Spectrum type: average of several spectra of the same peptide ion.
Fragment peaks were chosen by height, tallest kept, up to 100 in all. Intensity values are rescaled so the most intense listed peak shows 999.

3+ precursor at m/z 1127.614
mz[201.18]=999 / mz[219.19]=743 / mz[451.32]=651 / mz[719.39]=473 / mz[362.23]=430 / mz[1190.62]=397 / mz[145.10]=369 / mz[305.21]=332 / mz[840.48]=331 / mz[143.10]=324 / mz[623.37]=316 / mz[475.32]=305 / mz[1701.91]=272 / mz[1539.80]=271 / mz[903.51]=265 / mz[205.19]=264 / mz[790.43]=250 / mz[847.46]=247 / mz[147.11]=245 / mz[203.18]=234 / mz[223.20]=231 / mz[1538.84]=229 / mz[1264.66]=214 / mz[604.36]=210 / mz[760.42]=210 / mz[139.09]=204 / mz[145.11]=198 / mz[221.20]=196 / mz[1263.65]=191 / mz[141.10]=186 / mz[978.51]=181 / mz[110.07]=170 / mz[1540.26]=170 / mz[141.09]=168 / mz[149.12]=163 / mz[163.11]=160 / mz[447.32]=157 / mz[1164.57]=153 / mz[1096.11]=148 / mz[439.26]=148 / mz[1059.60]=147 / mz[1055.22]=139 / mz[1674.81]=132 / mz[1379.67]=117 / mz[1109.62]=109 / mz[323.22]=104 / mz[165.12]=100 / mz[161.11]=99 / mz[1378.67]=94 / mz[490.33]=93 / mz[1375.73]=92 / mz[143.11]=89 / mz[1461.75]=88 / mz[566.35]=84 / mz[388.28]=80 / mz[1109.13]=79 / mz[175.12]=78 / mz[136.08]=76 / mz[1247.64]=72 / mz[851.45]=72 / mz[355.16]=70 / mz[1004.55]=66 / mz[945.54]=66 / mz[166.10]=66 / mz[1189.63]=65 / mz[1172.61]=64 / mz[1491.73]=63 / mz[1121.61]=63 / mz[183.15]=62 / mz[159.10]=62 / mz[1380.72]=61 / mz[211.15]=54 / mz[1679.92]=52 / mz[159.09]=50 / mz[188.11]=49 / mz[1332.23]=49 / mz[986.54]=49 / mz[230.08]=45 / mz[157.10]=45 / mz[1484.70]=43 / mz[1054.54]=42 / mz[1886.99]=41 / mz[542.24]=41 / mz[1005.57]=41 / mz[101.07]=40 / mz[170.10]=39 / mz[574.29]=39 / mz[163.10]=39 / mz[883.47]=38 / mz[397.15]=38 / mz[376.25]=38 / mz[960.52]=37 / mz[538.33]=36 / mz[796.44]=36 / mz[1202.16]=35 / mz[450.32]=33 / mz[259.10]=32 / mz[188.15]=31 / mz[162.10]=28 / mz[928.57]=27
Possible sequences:
1) [+304.2054]-GIEDALTADGK[+304.2054]PLLDVWMSHGDK[+304.2054], 0.99
Mods: an iTRAQ 8-plex tag on the N-terminus, an iTRAQ 8-plex tag on K11 and an iTRAQ 8-plex tag on K23 | Bond coverage: 20 of 22 | Protein: GMP synthase [glutamine-hydrolyzing] (guaA, P04079) | Protein's organism: Escherichia coli | Order not shown by the fragments: A8-D9, P12-L13
Peaks accounted for: imm. H = 110.07; imm. W = 159.09; int. PL-CO = 183.15; int. PL = 211.15; tag ion = 305.21; b1 = 362.23; int. SHGD = 397.15; int. PLLD = 439.26; a2 = 447.32; y1 = 451.32; b2 = 475.32; int. GK[+304.2054] = 490.33; int. PLLDV = 538.33; y2 = 566.35; b3 = 604.36; y3 = 623.37; b4 = 719.39; y4 = 760.42; b5 = 790.43; b11(2+) = 840.48; y5 = 847.46; y12(2+) = 851.45; b6 = 903.51; b13(2+) = 945.54; y6 = 978.51; b7-H2O = 986.54; b7 = 1004.55; b7 M+1 = 1005.57; b15(2+) = 1059.60; y14(2+) = 1096.11; b16(2+) = 1109.13; b16(2+) M+1 = 1109.62; p-H2O(3+) = 1121.61; y7 = 1164.57; b9-H2O = 1172.61; b9 = 1190.62; b17(2+) = 1202.16; b10 = 1247.64; y8 = 1263.65; y8 M+1 = 1264.66; y9 = 1378.67; y9 M+1 = 1379.67; y20-NH3(2+) = 1380.72; y12 = 1701.91

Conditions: The sample derives from Escherichia coli. Ion dissociation was performed by HCD.